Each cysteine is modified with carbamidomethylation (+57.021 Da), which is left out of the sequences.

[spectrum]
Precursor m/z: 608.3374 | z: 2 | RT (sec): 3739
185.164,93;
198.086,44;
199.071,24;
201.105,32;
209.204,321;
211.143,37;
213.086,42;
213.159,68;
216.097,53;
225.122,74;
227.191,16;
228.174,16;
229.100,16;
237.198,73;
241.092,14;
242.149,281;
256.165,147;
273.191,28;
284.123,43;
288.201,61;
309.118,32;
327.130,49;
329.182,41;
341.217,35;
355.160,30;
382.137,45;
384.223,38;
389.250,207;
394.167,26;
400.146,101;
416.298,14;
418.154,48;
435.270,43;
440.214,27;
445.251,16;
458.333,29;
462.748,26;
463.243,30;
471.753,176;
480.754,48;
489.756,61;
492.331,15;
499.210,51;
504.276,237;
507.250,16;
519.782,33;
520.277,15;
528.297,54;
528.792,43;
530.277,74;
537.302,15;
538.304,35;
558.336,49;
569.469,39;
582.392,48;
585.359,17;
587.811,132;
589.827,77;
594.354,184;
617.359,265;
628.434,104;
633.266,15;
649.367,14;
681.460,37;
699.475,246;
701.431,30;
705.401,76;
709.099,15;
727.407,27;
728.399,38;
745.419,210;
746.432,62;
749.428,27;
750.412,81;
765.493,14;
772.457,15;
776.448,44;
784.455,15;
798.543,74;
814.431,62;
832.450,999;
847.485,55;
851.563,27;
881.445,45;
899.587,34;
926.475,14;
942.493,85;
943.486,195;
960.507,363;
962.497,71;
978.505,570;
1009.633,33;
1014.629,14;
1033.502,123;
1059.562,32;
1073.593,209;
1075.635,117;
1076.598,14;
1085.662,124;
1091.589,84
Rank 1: (+43.01)-VLQSQLDTLR
Confidence: confident
Molecular formula: C51H90N16O18
Monoisotopic mass: 1214.6619 Da
Intensity explained: 45%
Taxon: Homo sapiens
Observed mass: 1214.660 Da
Peaks accounted for: QS-H2O internal 198.086, QS internal 216.097, LQ internal 242.149, b2 256.165, y2 288.201, LQS internal 329.182, b3 384.223, y3 389.250, y8-H2O(2+) 471.753, y8(2+) 480.754, y4 504.276, y9-H2O(2+) 528.297, y9(2+) 537.302, y5 617.359, y6-H2O 727.407, y6 745.419, y7 832.450, y8-H2O 942.493, y8-NH3 943.486, y8 960.507, y9 1073.593

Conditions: Sample origin: Homo sapiens. The sample: strain: BT-474; material: cultured breast cancer cells; extract: full proteome, hydrophilic strong anion exchange fractionation; fraction: 5. Enzymatic digestion was performed using trypsin. Ions fragmented via HCD.